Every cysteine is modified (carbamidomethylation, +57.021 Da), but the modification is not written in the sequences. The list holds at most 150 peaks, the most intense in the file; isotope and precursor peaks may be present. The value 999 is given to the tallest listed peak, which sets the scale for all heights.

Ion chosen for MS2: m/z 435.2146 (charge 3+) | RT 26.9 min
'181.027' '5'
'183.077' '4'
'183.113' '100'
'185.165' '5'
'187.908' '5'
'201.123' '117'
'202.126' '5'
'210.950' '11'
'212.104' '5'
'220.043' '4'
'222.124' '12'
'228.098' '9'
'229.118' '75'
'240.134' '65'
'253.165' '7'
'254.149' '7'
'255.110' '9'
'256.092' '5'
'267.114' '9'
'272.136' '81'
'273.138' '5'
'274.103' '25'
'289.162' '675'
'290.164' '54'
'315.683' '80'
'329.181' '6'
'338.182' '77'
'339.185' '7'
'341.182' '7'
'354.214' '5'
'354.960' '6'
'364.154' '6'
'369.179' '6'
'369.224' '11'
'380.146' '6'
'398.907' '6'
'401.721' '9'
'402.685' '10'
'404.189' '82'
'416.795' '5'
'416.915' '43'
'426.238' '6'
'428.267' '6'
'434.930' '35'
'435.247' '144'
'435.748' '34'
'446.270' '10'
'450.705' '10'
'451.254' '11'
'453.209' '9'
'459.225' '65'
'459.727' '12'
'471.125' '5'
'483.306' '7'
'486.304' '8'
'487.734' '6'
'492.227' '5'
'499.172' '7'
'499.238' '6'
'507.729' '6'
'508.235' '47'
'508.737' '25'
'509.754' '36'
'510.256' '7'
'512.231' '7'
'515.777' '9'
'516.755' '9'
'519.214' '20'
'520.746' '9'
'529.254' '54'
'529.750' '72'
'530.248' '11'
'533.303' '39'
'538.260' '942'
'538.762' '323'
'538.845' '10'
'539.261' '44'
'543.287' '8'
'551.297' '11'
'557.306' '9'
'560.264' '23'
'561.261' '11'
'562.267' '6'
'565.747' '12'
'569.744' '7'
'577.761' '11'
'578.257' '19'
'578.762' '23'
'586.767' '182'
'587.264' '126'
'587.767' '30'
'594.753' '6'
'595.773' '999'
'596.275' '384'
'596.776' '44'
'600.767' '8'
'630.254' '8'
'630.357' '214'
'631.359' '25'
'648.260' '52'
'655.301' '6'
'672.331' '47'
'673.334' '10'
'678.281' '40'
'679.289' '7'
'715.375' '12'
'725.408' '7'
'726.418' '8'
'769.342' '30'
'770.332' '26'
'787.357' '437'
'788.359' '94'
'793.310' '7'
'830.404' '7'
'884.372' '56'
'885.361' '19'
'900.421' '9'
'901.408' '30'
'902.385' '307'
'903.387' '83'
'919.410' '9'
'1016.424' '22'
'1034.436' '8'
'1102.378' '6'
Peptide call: LN[Deamidated]GTLREDDNR, 99%
Monoisotopic mass: 1302.6164 Da | Mass error: +4.3 ppm | Cleavages seen: 9 of 10 | Protein match: Splicing factor 1 (SF1, Q15637) | Location: 250-260 | Protein's organism: Homo sapiens | Precursor neutral mass: 1302.622 Da | Order not fixed by the main ion series: N10-R11
Fragment matches:
* 201.123 = a2
* 202.126 = a2+i
* 229.118 = b2
* 256.092 = int. N[Deamidated]GT-H2O
* 272.136 = y2-NH3
* 273.138 = y2-NH3+i
* 274.103 = int. N[Deamidated]GT
* 289.162 = y2
* 290.164 = y2+i
* 369.179 = b4-H2O
* 402.685 = y6^2
* 404.189 = y3
* 459.225 = y7^2
* 459.727 = y7^2+i
* 499.238 = b9-H2O^2
* 508.235 = b9^2
* 508.737 = b9^2+i
* 509.754 = y8^2
* 510.256 = y8^2+i
* 519.214 = y4
* 529.254 = y9-H2O^2
* 529.750 = y9-NH3^2
* 530.248 = y9-NH3^2+i
* 538.260 = y9^2
* 538.762 = y9^2+i
* 539.261 = y9^2+2i
* 586.767 = y10-H2O^2
* 587.264 = y10-H2O^2+i
* 587.767 = y10-H2O^2+2i
* 595.773 = y10^2
* 596.275 = y10^2+i
* 596.776 = y10^2+2i
* 630.254 = y5-H2O
* 648.260 = y5
* 900.421 = y7-NH3

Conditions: Organism: Homo sapiens. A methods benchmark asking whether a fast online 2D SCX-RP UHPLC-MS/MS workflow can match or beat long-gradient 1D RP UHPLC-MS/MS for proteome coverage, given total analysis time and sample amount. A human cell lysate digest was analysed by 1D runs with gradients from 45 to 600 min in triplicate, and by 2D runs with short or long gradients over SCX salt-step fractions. Recorded for this sample: run type: fraction series; material: cell lysate tryptic digest; method: 2D SCX-RP UHPLC-MS/MS, short gradients; fraction: SCX 20 mM salt step. Proteins were digested with trypsin. The data were collected using HCD fragmentation.